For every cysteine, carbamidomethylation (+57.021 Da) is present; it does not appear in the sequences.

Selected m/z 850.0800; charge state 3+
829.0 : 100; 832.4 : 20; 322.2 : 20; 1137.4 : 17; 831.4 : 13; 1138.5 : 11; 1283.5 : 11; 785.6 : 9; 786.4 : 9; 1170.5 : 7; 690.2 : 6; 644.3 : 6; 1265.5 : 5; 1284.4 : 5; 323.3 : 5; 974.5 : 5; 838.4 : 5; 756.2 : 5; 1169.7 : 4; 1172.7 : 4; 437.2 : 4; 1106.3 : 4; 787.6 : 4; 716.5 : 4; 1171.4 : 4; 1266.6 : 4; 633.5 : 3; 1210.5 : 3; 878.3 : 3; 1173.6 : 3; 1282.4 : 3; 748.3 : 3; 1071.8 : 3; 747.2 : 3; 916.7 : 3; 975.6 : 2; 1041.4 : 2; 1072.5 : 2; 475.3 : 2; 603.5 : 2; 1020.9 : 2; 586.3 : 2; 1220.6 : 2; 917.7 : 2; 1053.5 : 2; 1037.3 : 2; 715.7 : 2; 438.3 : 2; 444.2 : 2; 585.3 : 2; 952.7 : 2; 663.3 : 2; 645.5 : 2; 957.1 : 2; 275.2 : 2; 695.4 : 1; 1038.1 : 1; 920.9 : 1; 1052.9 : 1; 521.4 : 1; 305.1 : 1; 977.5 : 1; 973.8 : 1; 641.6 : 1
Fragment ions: y5 at 475.3; y6 at 603.5; y7 at 716.5; y9 at 974.5; y12^2 at 690.2; b6 at 644.3; b8 at 878.3; b9 at 1041.4; b10 at 1170.5; b11 at 1283.5; y10 or b19^2 at 1137.4; y9 13C at 975.6; b10 13C at 1171.4; b11 13C at 1284.4
Proposed sequence: SRAEAESM[Oxidation]YQ[Deamidated]IKYEELQSLAGK
Conf.: 60%
Could also be: SRAEAESM[Oxidation]YQIKYEELQ[Deamidated]SLAGK - 5%
The fragments leave the site open.

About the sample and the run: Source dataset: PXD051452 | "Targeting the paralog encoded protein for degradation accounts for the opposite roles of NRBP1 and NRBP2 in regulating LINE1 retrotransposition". Sample organism: Homo sapiens. The sample: strain: MCF-7; material: cells; extract: immunoprecipitate, in-gel trypsin digest. Digested with trypsin. Expect fragment mass errors of up to 0.5 m/z.